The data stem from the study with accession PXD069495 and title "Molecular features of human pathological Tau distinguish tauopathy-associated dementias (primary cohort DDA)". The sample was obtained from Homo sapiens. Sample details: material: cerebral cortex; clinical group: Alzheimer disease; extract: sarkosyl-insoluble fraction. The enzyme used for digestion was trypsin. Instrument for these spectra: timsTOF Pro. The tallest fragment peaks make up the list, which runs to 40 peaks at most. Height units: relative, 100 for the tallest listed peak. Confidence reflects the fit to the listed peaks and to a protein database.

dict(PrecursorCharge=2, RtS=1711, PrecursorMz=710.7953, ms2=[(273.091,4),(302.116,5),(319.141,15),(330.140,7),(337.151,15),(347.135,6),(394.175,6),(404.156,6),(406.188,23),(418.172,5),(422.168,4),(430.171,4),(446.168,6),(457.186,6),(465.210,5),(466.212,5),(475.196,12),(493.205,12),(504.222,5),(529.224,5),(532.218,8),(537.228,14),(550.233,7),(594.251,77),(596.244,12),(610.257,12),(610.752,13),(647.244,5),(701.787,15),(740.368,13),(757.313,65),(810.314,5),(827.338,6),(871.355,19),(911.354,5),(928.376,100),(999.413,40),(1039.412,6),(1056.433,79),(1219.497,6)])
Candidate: GGSYGAGNYGMC[Propionamide]GR - 99%
Mods: propionamide on C12; Chemical formula: C57H85N19O20S2; Theoretical neutral mass: 1419.5660 Da; Matched intensity: 82%; Cleavages seen: 9 of 13; Observed mass: 1419.576 Da; Residues the ladder does not order: G1-S3, C12-R14
Identified fragments: b4-H2O+ at 347.135, a5+ at 394.175, b5-H2O+ at 404.156, y3+ at 406.188, b5+ at 422.168, a6+ at 465.210, b6-H2O+ at 475.196, b6+ at 493.205, b7-H2O+ at 532.218, y4+ at 537.228, b7+ at 550.233, y5+ at 594.251, y11++ at 610.257, b8-NH3+ at 647.244, parent-H2O++ at 701.787, y6+ at 757.313, b9-NH3+ at 810.314, b9+ at 827.338, y7+ at 871.355, y8-NH3+ at 911.354, y8+ at 928.376, y9+ at 999.413, y10-NH3+ at 1039.412, y10+ at 1056.433, y11+ at 1219.497